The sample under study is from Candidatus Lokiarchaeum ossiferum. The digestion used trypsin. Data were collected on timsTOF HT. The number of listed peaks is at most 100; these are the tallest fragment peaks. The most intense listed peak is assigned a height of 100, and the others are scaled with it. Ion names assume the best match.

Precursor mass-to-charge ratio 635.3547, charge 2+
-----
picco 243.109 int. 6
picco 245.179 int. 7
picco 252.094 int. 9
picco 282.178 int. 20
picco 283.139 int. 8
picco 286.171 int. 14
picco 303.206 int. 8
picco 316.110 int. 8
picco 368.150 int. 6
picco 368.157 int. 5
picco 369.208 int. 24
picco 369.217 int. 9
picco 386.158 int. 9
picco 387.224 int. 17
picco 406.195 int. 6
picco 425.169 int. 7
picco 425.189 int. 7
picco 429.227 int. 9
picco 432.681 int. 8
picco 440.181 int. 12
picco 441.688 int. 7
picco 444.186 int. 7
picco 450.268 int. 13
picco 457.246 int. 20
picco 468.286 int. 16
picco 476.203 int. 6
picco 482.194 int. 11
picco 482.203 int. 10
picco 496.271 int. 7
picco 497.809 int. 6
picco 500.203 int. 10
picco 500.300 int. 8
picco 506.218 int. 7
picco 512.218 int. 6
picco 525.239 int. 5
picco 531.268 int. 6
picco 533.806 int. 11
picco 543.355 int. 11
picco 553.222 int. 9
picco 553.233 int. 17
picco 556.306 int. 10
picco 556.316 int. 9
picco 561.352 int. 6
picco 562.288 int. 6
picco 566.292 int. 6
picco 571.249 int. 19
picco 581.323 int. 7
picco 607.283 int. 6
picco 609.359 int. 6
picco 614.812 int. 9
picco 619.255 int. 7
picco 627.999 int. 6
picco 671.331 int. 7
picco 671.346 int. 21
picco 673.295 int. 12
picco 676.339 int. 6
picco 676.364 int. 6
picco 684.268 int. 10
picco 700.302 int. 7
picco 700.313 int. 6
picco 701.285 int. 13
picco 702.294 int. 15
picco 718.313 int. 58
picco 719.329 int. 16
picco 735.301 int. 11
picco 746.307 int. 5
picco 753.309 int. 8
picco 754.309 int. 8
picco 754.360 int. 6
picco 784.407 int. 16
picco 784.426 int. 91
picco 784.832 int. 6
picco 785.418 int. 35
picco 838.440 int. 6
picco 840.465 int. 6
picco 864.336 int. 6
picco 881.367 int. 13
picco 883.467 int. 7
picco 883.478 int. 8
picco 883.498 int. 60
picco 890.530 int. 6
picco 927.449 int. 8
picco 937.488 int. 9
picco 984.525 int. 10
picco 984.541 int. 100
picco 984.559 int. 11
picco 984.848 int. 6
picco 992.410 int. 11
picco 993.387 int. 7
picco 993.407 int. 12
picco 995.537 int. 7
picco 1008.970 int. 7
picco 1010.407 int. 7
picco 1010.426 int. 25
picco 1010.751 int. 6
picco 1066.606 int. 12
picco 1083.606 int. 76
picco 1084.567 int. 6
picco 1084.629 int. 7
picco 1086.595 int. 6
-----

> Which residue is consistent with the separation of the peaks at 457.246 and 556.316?
A residue mass of 99.068, that of valine (V), matches the observed gap of 99.070.

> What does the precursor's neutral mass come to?
1268.695 Da, obtained as 2 × (m/z − 1.00728).

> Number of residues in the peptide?
11 residues.

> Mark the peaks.
- 457.246: y3+
- 556.316: y4+
- 671.346: y5+
- 784.426: y6+
- 883.498: y7+
- 984.541: y8+
- 1083.606: y9+
- 286.171: b3+
- 387.224: b4+
- 369.217: b4-H2O+
- 468.286: b5-H2O+
- 525.239: DVFY internal

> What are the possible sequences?
  SVVTVIDVFYK, 0.99

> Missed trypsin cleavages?
No site was missed.

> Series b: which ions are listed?
b3 and b4.